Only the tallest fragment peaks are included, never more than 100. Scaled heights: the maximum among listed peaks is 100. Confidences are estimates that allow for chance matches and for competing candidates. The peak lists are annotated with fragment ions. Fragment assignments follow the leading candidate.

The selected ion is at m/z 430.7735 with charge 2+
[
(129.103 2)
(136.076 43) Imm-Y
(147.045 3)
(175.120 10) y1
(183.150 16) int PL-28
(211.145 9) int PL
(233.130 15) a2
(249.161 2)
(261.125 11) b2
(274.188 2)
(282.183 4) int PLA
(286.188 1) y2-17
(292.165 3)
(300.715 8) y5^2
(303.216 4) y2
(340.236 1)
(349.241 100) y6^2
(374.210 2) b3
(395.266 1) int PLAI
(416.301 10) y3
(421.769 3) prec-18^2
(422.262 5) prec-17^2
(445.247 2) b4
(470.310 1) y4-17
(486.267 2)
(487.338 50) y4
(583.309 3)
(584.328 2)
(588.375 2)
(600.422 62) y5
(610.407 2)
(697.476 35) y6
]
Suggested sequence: YPLAIKR
Confidence: 99%
Modifications: none | Molecular formula: C41H69N11O9 | Monoisotopic mass: 859.5280 Da | Error: +5.2 ppm | Cleavages seen: 6 of 6 | Protein match: NADH-quinone oxidoreductase subunit F (C3Y92_00835, A0A4P6HFD4) | Neutral mass: 859.532 Da | Termini: one end was not made by the enzyme

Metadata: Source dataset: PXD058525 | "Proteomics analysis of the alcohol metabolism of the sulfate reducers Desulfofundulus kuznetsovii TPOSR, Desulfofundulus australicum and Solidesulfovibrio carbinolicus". Experimental condition: material: cells; genotype: wild type; treatment: electron donor: methanol; dose: 20 mM; medium: sulfate basal medium with cobalt and vitamin B12; time: mid-exponential phase. The protease used was trypsin. The instrument in this experiment was Orbitrap Exploris 480; ions were fragmented by HCD.